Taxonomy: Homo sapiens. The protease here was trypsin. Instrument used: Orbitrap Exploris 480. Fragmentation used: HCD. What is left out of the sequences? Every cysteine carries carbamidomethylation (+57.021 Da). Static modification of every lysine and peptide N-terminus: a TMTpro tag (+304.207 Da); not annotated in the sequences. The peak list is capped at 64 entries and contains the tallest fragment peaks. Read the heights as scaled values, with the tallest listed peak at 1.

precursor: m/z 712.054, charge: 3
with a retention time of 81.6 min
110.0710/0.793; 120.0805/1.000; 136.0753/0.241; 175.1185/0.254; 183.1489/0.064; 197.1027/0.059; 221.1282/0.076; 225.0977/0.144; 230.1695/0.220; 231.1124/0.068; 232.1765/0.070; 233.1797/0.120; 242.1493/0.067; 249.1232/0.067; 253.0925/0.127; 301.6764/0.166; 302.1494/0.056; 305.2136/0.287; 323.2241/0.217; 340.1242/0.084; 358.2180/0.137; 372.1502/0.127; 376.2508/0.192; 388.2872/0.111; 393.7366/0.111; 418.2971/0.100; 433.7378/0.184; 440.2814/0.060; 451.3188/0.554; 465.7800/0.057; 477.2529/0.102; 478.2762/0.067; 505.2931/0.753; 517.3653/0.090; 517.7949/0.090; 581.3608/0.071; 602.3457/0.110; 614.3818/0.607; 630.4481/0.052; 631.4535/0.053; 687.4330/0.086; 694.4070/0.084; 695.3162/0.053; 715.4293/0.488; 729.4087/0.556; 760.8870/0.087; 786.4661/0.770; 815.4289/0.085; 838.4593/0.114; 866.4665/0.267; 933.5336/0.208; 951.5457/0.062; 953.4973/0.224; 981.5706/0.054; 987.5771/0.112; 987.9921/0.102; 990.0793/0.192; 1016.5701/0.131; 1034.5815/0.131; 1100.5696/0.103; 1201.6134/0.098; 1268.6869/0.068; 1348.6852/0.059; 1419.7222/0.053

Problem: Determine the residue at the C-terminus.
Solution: It is lysine (K).

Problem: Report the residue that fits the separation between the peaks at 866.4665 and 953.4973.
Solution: A difference of 87.0308 is observed; it matches serine (S), residue mass 87.0320.

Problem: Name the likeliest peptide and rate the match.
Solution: AEPLAFTFSHDYK (almost certain)

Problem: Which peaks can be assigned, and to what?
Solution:
mz,ion
451.3188,y_1
614.3818,y_2
729.4087,y_3
866.4665,y_4
433.7378,y_4²⁺
953.4973,y_5
477.2529,y_5²⁺
1100.5696,y_6
1201.6134,y_7
1348.6852,y_8
1419.7222,y_9
815.4289,y_11²⁺
376.2508,b_1
505.2931,b_2
602.3457,b_3
715.4293,b_4
786.4661,b_5
933.5336,b_6
1034.5815,b_7
1268.6869,b_9
760.8870,b_11²⁺
1016.5701,b_7-H2O
687.4330,a_4
197.1027,internal SH-CO
221.1282,internal FT-CO
225.0977,internal SH
231.1124,internal FT-H2O
249.1232,internal FT
253.0925,internal HD
340.1242,internal SHD
110.0710,H immonium
120.0805,F immonium
136.0753,Y immonium
305.2136,intact tag

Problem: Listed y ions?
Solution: y1, y2, y3, y4, y5, y6, y7, y8, y9 and y11.

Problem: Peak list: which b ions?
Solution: b1, b2, b3, b4, b5, b6, b7, b9 and b11.

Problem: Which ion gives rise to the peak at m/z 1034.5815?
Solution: Assignment for m/z 1034.5815: b_7, i.e. the first 7 residues (AEPLAFT), charge 1+.

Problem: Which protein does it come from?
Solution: Apolipoprotein B-100 (APOB, P04114), residues 1935 to 1947.